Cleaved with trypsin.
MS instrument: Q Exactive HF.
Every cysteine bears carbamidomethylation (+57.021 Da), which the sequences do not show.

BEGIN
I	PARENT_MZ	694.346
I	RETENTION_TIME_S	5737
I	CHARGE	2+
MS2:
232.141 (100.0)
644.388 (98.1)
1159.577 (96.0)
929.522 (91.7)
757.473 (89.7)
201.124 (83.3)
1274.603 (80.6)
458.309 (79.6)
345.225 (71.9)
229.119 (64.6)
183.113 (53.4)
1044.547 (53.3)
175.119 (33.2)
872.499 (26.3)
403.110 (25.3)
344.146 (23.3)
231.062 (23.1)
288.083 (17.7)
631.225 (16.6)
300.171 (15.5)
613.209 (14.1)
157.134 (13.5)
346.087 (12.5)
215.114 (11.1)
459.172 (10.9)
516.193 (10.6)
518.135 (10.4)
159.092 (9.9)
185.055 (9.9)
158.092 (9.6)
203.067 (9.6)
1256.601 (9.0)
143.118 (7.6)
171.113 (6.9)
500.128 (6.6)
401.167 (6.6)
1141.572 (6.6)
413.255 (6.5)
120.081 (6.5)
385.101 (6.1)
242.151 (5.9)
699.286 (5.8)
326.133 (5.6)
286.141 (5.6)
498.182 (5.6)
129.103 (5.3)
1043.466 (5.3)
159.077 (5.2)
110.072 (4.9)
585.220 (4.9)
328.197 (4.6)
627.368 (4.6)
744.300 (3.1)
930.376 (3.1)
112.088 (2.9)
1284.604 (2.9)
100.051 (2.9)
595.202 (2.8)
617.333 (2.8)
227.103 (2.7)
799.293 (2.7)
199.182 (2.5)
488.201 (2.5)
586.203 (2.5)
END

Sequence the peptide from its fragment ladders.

The precursor, m/z 694.346 with charge state 2+, has neutral mass 1386.677 Da.

y series (read from the C-terminus; start 19.018, water plus a proton):
y1 175.119: +156.101 = R
y2 232.141: +57.022 = G
y3 345.225: +113.084 = L/I
y4 458.309: +113.084 = L/I
y5 644.388: +186.079 = W
y6 757.473: +113.085 = L/I
y7 872.499: +115.026 = D
y8 929.522: +57.023 = G
y9 1044.547: +115.025 = D
y10 1159.577: +115.030 = D
y11 1274.603: +115.026 = D
From the last y ion to the intact peptide (MH+): 113.08 = L/I

In the b series, reading runs from the N-terminus and begins at a proton (1.007):
b2 229.119: +228.112 = a gap (could be D + L/I, or E + V, or M + P, in either order)
b3 344.146: +115.027 = D
b4 459.172: +115.026 = D
b5 516.193: +57.021 = G
b6 631.225: +115.032 = D
b7 744.300: +113.075 = L/I
b8 930.376: +186.076 = W
b9 1043.466: +113.090 = L/I
Interval from the last b ion to the full peptide (MH+ less H2O): 326.21 = an unassigned stretch

The peptide that matches is LDDDGDLWLLGR, with a calculated mass of 1386.678 Da. Caveat: nothing in these steps tells L from I.

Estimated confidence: 99%
Ions assigned:
  175.119 y1
  232.141 y2
  345.225 y3
  458.309 y4
  644.388 y5
  757.473 y6
  872.499 y7
  929.522 y8
  1044.547 y9
  1159.577 y10
  1274.603 y11
  229.119 b2
  344.146 b3
  459.172 b4
  516.193 b5
  631.225 b6
  744.300 b7
  930.376 b8
  1043.466 b9
  158.092 y1-NH3
  215.114 y2-NH3
  328.197 y3-NH3
  627.368 y5-NH3
  1141.572 y10-H2O
  1256.601 y11-H2O
  326.133 b3-H2O
  498.182 b5-H2O
  613.209 b6-H2O
  201.124 a2
  488.201 a5
  143.118 int LG-CO
  171.113 int LG
  203.067 int DD-CO
  231.062 int DD
  286.141 int GDL
  288.083 int DDG
  300.171 int LW
  346.087 int DDD
  401.167 int DGDL
  403.110 int DDDG
  413.255 int LWL
  112.088 immonium R-NH3
  159.092 immonium W